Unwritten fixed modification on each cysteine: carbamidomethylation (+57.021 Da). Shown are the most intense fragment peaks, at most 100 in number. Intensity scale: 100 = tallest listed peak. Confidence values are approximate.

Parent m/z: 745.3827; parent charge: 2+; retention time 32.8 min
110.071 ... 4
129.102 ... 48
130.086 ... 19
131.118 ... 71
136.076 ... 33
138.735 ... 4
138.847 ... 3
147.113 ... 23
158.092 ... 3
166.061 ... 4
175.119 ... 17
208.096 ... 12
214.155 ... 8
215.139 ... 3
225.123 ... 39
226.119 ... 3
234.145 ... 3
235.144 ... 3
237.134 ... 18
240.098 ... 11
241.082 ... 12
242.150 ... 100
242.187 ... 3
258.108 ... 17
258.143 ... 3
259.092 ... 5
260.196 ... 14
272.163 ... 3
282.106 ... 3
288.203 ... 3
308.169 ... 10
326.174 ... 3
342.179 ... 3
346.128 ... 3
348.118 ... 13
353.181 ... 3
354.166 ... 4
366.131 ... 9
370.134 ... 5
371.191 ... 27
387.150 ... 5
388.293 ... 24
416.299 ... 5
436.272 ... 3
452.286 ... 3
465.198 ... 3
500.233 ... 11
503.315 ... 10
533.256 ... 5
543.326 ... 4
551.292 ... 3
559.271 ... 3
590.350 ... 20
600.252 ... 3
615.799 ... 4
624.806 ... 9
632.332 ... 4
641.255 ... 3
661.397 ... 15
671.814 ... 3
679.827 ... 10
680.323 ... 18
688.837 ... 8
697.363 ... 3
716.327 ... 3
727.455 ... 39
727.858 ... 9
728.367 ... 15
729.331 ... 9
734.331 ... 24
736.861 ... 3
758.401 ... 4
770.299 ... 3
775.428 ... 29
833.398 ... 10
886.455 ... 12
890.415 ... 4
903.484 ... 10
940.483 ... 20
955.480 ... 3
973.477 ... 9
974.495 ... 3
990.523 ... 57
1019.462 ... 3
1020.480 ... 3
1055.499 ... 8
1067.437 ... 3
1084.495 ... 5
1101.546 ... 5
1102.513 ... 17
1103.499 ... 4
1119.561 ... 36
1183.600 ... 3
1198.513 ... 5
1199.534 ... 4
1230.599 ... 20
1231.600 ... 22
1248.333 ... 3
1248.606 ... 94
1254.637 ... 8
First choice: LQEESQNASDKLK
Match probability: 0.90
Modifications: none; Chemical formula: C61H104N18O25; Explained intensity: 61%; Backbone bonds with an ion: 12 of 12; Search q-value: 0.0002; Protein's organism: Mus musculus; Precursor neutral mass: 1488.751 Da; Order not fixed by the main ion series: none
Fragment matches:
- y1 +K, 147.11
- y2 +L, 260.20
- y3 +K, 388.29
- y4 +D, 503.32
- y5 +S, 590.35
- y6 +A, 661.40
- y7 +N, 775.43
- y8 +Q, 903.48
- y9 +S, 990.52
- y10 +E, 1119.56
- y11 +E, 1248.61
- y11^2+, 624.81
- y12^2+ +Q, 688.84
- b2 +LQ, 242.15
- b3 +E, 371.19
- b4 +E, 500.23
- y1-H2O, 129.10
- y1-NH3, 130.09
- y2-H2O, 242.19
- y7-NH3, 758.40
- y8-NH3, 886.46
- y9-NH3, 973.48
- y10-H2O, 1101.55
- y11-H2O, 1230.60
- y11-NH3, 1231.60
- y11-H2O^2+, 615.80
- y12-H2O^2+, 679.83
- y12-NH3^2+, 680.32
- b2-NH3, 225.12
- b3-H2O, 353.18
- b3-NH3, 354.17
- a2, 214.16
- p-NH3^2+, 736.86
- internal QE-H2O, 240.10
- internal EE-H2O, 241.08
- internal QE, 258.11
- internal EE, 259.09
- internal QEE, 387.15

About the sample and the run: The sample was sourced from Mus musculus. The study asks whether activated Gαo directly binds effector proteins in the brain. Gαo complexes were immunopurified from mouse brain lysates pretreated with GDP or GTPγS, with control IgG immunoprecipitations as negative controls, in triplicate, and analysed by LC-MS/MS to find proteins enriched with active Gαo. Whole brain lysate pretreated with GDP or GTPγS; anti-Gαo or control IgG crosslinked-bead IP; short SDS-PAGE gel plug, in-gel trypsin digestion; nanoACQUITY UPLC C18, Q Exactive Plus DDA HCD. Experimental condition: material: whole brain lysate immunoprecipitate; treatment: control IgG IP; extract: gel plug in-gel tryptic digest. The digest was prepared with trypsin. Instrument: Q Exactive Plus, HCD.